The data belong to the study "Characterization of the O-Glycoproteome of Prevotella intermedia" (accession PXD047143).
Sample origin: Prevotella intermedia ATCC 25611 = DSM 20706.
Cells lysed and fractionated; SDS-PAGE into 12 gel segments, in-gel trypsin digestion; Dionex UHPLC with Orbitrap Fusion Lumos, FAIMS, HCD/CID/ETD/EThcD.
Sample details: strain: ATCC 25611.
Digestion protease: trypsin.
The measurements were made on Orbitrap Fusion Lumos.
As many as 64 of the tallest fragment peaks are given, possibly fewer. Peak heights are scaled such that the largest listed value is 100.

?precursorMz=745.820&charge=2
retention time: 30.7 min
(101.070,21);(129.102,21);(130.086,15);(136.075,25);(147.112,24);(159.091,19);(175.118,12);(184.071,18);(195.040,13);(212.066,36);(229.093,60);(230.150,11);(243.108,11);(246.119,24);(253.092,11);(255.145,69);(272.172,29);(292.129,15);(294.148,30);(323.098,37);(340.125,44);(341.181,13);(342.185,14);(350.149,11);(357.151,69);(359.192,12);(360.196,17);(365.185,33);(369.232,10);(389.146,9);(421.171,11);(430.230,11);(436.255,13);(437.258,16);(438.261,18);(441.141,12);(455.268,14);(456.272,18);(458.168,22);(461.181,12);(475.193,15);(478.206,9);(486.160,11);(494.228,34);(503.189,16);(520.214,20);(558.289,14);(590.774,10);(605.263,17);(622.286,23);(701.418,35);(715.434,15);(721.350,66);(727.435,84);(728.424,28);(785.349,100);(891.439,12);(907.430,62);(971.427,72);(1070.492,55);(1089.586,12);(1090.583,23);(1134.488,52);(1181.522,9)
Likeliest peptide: NNQYWYQEAM[Oxidation]K
P(correct): 99%
Molecular formula: C66H91N17O21S | Intensity explained: 60% | Bonds covered: 9 of 10 | Precursor neutral mass: 1489.625 Da
Peak annotations: 101.070 imm Q, 129.102 y1-H2O, 130.086 y1-NH3, 136.075 imm Y, 147.112 y1, 159.091 imm W, 212.066 b2-NH3, 229.093 b2, 230.150 y2-CH4SO, 243.108 internal NQ, 292.129 internal QY, 294.148 y2, 340.125 b3-NH3, 350.149 internal YW, 357.151 b3, 365.185 y3, 421.171 internal YQE, 430.230 y4-CH4SO, 478.206 internal QYW, 494.228 y4, 503.189 b4-NH3, 520.214 b4, 558.289 y5-CH4SO, 605.263 y5-NH3, 622.286 y5, 721.350 y6-CH4SO, 785.349 y6, 907.430 y7-CH4SO, 971.427 y7, 1070.492 y8-CH4SO, 1134.488 y8